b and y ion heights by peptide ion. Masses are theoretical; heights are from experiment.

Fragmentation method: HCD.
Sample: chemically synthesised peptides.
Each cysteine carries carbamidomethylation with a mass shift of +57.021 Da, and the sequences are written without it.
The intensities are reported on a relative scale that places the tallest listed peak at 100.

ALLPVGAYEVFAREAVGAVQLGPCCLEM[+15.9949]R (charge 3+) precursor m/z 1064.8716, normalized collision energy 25
• 1686.921 <8> (b16)
• 1506.686 <8> (y13)
• 1448.201 <44> (y26 2+)
• 1399.675 <10> (y25 2+)
• 1378.628 <9> (y11)
• 1350.141 <20> (y24 2+)
• 1321.630 <7> (y23 2+)
• 1286.111 <12> (y22 2+)
• 1279.559 <29> (y10)
• 1151.501 <28> (y9)
• 1140.058 <10> (y20 2+)
• 1090.524 <5> (y19 2+)
• 1038.417 <100> (y8)
• 1016.990 <5> (y18 2+)
• 1013.567 <6> (b10)
• 981.395 <37> (y7)
• 907.994 <12> (b18 2+)
• 640.283 <8> (y10 2+)
• 622.392 <6> (b7)
• 576.254 <10> (y9 2+)
• 564.281 <7> (y4)
• 551.355 <5> (b6)
• 519.712 <22> (y8 2+)
• 491.201 <25> (y7 2+)
• 451.197 <9> (y3)
• 395.265 <7> (b4)
• 322.154 <9> (y2)
• 298.213 <31> (b3)
• 185.128 <86> (b2)
• 175.119 <12> (y1)

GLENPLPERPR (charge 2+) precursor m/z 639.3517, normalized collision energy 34
• 1107.591 <6> (y9)
• 1103.584 <2> (b10)
• 1006.532 <11> (b9)
• 978.548 <18> (y8)
• 864.505 <62> (y7)
• 850.430 <2> (b8)
• 767.452 <13> (y6)
• 654.368 <92> (y5)
• 624.335 <9> (b6)
• 610.841 <9> (y10 2+)
• 554.299 <30> (y9 2+)
• 511.251 <15> (b5)
• 489.778 <100> (y8 2+)
• 432.756 <82> (y7 2+)
• 428.273 <31> (y3)
• 414.198 <18> (b4)
• 384.230 <6> (y6 2+)
• 327.688 <23> (y5 2+)
• 300.155 <24> (b3)
• 272.172 <37> (y2)
• 175.119 <19> (y1)
• 171.113 <59> (b2)

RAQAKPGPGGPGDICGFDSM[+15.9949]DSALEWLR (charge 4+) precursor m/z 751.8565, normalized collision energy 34
• 989.505 <30> (y8)
• 934.939 <6> (b19 2+)
• 920.506 <6> (b10)
• 891.423 <17> (b18 2+)
• 874.478 <29> (y7)
• 833.910 <6> (b17 2+)
• 787.446 <25> (y6)
• 760.375 <18> (b16 2+)
• 731.865 <15> (b15 2+)
• 716.409 <32> (y5)
• 709.410 <6> (b7)
• 651.849 <29> (b14 2+)
• 603.325 <27> (y4)
• 595.307 <100> (b13 2+)
• 555.336 <32> (b5)
• 537.794 <7> (b12 2+)
• 474.282 <32> (y3)
• 460.757 <6> (b10 2+)
• 427.241 <12> (b4)
• 356.204 <8> (b3)
• 288.203 <13> (y2)
• 175.119 <49> (y1)

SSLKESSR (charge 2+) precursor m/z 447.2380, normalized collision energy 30
• 719.405 <25> (y6)
• 606.321 <85> (y5)
• 545.293 <7> (b5)
• 478.226 <100> (y4)
• 403.722 <25> (y7 2+)
• 360.206 <35> (y6 2+)
• 349.183 <30> (y3)
• 303.664 <32> (y5 2+)
• 262.151 <5> (y2)
• 175.119 <43> (y1)
• 175.071 <15> (b2)

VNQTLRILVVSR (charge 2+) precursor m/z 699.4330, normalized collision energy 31
• 1223.747 <44> (b11)
• 1136.715 <30> (b10)
• 1037.647 <45> (b9)
• 712.410 <17> (b6)
• 686.456 <37> (y6)
• 649.899 <11> (y11 2+)
• 592.877 <15> (y10 2+)
• 573.372 <25> (y5)
• 556.309 <4> (b5)
• 528.848 <6> (y9 2+)
• 519.327 <10> (b9 2+)
• 478.324 <12> (y8 2+)
• 469.793 <15> (b8 2+)
• 460.288 <24> (y4)
• 443.225 <4> (b4)
• 413.251 <8> (b7 2+)
• 361.219 <22> (y3)
• 342.177 <13> (b3)
• 262.151 <27> (y2)
• 214.119 <15> (b2)
• 175.119 <100> (y1)

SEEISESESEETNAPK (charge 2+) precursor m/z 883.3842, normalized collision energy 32
• 1549.686 <3> (y14)
• 1420.644 <14> (y13)
• 1307.560 <75> (y12)
• 1220.528 <22> (y11)
• 1091.485 <47> (y10)
• 1004.453 <17> (y9)
• 978.390 <1> (b9)
• 875.411 <30> (y8)
• 788.378 <9> (y7)
• 762.315 <2> (b7)
• 675.283 <1> (b6)
• 659.336 <12> (y6)
• 546.246 <5> (y10 2+)
• 546.241 <5> (b5)
• 530.293 <14> (y5)
• 459.209 <10> (b4)
• 429.246 <9> (y4)
• 346.124 <100> (b3)
• 315.203 <9> (y3)
• 244.166 <26> (y2)
• 217.082 <82> (b2)
• 147.113 <3> (y1)